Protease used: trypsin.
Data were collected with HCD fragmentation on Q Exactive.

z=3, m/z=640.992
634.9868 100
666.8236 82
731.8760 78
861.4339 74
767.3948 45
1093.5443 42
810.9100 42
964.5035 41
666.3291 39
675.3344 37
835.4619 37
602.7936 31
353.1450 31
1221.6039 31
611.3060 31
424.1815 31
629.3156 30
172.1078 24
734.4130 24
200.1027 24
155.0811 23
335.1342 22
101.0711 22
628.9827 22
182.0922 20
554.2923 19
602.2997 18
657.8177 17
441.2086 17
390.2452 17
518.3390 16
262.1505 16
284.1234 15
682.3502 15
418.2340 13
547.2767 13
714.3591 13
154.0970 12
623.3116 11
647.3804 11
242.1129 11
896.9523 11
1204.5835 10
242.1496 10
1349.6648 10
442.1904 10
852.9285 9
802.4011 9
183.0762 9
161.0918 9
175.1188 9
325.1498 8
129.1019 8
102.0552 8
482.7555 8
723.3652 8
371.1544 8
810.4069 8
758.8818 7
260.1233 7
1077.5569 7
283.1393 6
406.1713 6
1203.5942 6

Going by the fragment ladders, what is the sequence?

At charge 3+, a precursor m/z of 640.992 gives a neutral mass of 1919.954 Da.

Beginning at water plus a proton (19.018), read the y ions from the C-terminus:
y1 175.1188: +156.1010 = R
y2 262.1505: +87.0317 = S
y3 390.2452: +128.0947 = K
y4 518.3390: +128.0938 = K
y5 647.3804: +129.0414 = E
y6 734.4130: +87.0326 = S
y7 835.4619: +101.0489 = T
y8 964.5035: +129.0416 = E
y9 1093.5443: +129.0408 = E
y10 1221.6039: +128.0596 = Q
y11 1349.6648: +128.0609 = Q
Gap between the last y ion and the whole peptide (MH+): 571.30 = an open gap

Partial sequence: (571.30 Da)QQEETSEKKSR.

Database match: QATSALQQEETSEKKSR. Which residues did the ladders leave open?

- QATSAL: calculated 571.297, observed 571.30
Its calculated mass is 1919.955 Da, and the precursor gives 1919.954.

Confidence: 99%
Annotated peaks: 101.0711 (a1) | 102.0552 (immonium E) | 172.1078 (a2) | 175.1188 (y1) | 182.0922 (b2-H2O) | 183.0762 (b2-NH3) | 200.1027 (b2) | 242.1129 (internal ATS-H2O) | 242.1496 (internal LQ) | 260.1233 (internal ATS) | 262.1505 (y2) | 283.1393 (b3-H2O) | 284.1234 (b3-NH3) | 371.1544 (b4-NH3) | 390.2452 (y3) | 418.2340 (y7(2+)) | 441.2086 (b5-H2O) | 442.1904 (b5-NH3) | 482.7555 (y8(2+)) | 518.3390 (y4) | 547.2767 (y9(2+)) | 554.2923 (b6-H2O) | 602.2997 (y10-H2O(2+)) | 602.7936 (y10-NH3(2+)) | 611.3060 (y10(2+)) | 634.9868 (prec-H2O(3+)) | 647.3804 (y5) | 666.3291 (y11-H2O(2+)) | 666.8236 (y11-NH3(2+)) | 675.3344 (y11(2+)) | 682.3502 (b7-H2O) | 723.3652 (y12-NH3(2+)) | 731.8760 (y12(2+)) | 734.4130 (y6) | 758.8818 (y13-NH3(2+)) | 767.3948 (y13(2+)) | 802.4011 (y14-NH3(2+)) | 810.4069 (b8-H2O) | 810.9100 (y14(2+)) | 835.4619 (y7) | 852.9285 (y15-NH3(2+)) | 861.4339 (y15(2+)) | 896.9523 (y16(2+)) | 964.5035 (y8) | 1093.5443 (y9) | 1203.5942 (y10-H2O) | 1204.5835 (y10-NH3) | 1221.6039 (y10) | 1349.6648 (y11)